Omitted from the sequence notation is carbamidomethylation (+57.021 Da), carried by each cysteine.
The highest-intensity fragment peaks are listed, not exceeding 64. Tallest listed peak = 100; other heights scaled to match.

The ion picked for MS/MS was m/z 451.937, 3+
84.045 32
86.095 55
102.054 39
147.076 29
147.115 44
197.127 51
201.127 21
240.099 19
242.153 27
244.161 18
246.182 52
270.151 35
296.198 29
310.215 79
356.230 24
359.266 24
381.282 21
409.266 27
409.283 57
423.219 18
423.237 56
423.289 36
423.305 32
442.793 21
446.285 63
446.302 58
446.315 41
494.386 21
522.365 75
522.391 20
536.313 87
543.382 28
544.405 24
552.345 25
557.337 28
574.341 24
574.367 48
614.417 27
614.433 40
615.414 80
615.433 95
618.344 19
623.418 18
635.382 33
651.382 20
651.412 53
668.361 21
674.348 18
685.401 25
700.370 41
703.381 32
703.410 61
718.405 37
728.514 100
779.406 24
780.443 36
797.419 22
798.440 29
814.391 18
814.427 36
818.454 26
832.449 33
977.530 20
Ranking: {"VPVLLEEQSIVK": 0.99}
Mods: none
Calculated mass: 1352.7915 Da
Source protein: CTP synthase 2 (CTPS2, Q9NRF8)
Residues: 253-264
Species: Homo sapiens
Stretches of unproven order: V1-P2
Annotated peaks: Imm-E-H2O 84.045, Imm-L/I 86.095, y1 147.115, b2 197.127, y2 246.182, b3 296.198, int. PVL 310.215, y3 359.266, b4 409.283, y4 446.302, b5 522.365, int. PVLLE 552.345, y5-NH3 557.337, y5 574.367, a6 623.418, b6 651.412, y6-H2O 685.401, y6 703.410, b7 780.443, y7-H2O 814.427, y7 832.449, b9-H2O 977.530

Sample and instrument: The sample material stems from Homo sapiens. Tryptic peptides from 4 µg cell lysate, injected onto 2 m monolithic silica C18 capillary column (100 µm i.d.), 8 h gradient at 500 nL/min, TripleTOF 5600. Recorded for this sample: material: induced pluripotent stem cells; strain: 32R1-P32. Digest: trypsin. Instrument | TripleTOF 5600.